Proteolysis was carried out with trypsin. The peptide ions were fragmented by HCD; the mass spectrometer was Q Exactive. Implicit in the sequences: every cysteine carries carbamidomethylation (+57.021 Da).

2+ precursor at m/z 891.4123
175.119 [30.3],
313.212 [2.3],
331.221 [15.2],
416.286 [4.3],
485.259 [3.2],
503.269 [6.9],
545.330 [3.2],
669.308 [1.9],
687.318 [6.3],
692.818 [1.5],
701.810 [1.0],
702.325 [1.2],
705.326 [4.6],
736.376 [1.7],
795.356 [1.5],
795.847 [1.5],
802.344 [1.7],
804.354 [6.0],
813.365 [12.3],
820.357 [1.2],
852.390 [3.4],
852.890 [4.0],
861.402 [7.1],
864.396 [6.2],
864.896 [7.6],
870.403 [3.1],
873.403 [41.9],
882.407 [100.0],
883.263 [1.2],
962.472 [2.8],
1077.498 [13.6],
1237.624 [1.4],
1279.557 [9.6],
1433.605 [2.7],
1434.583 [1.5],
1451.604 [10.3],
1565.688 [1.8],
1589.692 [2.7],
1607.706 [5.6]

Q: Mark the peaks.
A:
| m/z | ion |
|---|---|
| 882.407 | p-H2O^2 |
| 175.119 | y1 |
| 331.221 | y2 |
| 1077.498 | b9 |
| 1451.604 | b13 |
| 1279.557 | b11 |
| 503.269 | y4 |
| 687.318 | y6-H2O |
| 804.354 | b14^2 |
| 1607.706 | b14 |
| 705.326 | y6 |
| 485.259 | y4-H2O |
| 962.472 | b8 |
| 1589.692 | b14-H2O |
| 1433.605 | b13-H2O |
| 313.212 | y2-H2O |
| 736.376 | b6 |
| 802.344 | y7-H2O |
| 1434.583 | b13-NH3 |
| 692.818 | y12-H2O^2 |
| 795.356 | b14-H2O^2 |
| 795.847 | b14-NH3^2 |
| 820.357 | y7 |

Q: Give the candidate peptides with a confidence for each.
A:
1. HLEAERPEDSDGDRR | very high, 99%